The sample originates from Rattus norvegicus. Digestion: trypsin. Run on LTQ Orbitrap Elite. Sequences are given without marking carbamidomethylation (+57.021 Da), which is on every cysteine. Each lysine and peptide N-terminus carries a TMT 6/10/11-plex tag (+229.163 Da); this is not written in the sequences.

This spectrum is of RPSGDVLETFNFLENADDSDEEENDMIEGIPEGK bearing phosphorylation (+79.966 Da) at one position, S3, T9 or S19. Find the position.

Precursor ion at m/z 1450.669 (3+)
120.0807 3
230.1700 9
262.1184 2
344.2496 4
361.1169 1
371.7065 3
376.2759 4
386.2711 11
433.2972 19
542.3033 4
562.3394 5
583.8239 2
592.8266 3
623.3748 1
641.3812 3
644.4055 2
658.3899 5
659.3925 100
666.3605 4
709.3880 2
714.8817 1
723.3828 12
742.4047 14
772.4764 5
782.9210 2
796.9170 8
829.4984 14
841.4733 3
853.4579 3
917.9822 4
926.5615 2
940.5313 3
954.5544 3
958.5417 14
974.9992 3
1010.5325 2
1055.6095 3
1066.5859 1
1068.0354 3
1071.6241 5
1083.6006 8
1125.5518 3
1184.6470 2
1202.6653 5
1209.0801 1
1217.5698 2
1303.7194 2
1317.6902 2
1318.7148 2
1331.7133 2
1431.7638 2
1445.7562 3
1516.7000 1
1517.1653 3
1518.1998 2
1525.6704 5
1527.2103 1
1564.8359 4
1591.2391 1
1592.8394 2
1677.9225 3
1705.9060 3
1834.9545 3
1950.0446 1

S19 is the site: RPSGDVLETFNFLENADDS[Phospho]DEEENDMIEGIPEGK. Checked against b11²⁺ at 723.3828, b12²⁺ at 796.9170 and b14²⁺ at 917.9822: S19 fits, no fit for T9. The fragment evidence, b11²⁺ at 723.3828, b5 at 742.4047 and b8 at 1083.6006, agrees with S19 but not with S3.

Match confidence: 99%
Fragment assignments: F immonium 120.0807 | cleaved tag 230.1700 | internal FN 262.1184 | internal NDM 361.1169 | b5²⁺ 371.7065 | y1 376.2759 | b1 386.2711 | y2 433.2972 | b8²⁺ 542.3033 | y3 562.3394 | b9-H2O²⁺ 583.8239 | b9²⁺ 592.8266 | y4-H2O 641.3812 | y4 659.3925 | b10²⁺ 666.3605 | b11²⁺ 723.3828 | b5 742.4047 | y5 772.4764 | b12²⁺ 796.9170 | y6 829.4984 | b6 841.4733 | b13²⁺ 853.4579 | b14²⁺ 917.9822 | a7 926.5615 | y7-H2O 940.5313 | b7 954.5544 | y7 958.5417 | b15²⁺ 974.9992 | a8 1055.6095 | b17²⁺ 1068.0354 | y8 1071.6241 | b8 1083.6006 | b18²⁺ 1125.5518 | b9 1184.6470 | y9 1202.6653 | b20-H3PO4²⁺ 1217.5698 | a10 1303.7194 | y10 1317.6902 | b10 1331.7133 | b11 1445.7562 | b25-H3PO4²⁺ 1525.6704 | a12 1564.8359 | b12 1592.8394 | a13 1677.9225 | b13 1705.9060 | b14 1834.9545